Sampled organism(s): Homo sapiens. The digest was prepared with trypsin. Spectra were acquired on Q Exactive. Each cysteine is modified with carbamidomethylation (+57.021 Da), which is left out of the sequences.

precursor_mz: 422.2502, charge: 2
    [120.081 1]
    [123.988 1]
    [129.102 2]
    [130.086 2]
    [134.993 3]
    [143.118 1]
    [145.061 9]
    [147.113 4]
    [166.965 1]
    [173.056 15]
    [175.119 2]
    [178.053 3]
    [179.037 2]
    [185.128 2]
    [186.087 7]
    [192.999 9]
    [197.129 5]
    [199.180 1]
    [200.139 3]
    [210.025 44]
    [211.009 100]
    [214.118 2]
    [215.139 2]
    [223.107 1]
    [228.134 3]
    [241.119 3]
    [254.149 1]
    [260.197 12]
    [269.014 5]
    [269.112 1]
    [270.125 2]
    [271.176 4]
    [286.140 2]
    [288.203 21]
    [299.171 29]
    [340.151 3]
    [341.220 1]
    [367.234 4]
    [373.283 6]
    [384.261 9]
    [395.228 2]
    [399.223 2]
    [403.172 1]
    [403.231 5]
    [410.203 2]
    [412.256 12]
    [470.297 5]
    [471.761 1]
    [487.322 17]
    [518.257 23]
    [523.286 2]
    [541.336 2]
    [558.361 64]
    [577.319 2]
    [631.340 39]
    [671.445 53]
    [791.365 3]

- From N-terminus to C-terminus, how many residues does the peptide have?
  A total of 7 residues.

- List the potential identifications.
  [Carbamyl]-ELANILK [90%]

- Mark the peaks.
  129.102 = y(1)-H2O, 130.086 = y(1)-NH3, 145.061 = a(1), 147.113 = y(1), 173.056 = b(1), 260.197 = y(2), 286.140 = b(2), 299.171 = internal-LAN, 341.220 = internal-NIL, 373.283 = y(3), 412.256 = internal-LANI, 470.297 = y(4)-NH3, 487.322 = y(4), 541.336 = y(5)-NH3, 558.361 = y(5), 671.445 = y(6)

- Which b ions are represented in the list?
  b1 and b2.